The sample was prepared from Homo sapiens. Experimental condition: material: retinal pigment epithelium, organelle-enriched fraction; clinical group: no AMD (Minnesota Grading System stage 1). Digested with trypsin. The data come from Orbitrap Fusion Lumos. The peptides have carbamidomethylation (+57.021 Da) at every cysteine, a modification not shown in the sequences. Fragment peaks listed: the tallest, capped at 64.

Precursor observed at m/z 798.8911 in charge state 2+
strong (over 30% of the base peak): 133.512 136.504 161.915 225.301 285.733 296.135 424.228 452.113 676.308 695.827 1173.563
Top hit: SAHKQETHTMEAVK (0.60); alternatively something else (0.40)
Neutral mass: 1595.768 Da
Labelled peaks: b3 296.135, b4 424.228, b12++ 676.308, y10 1173.563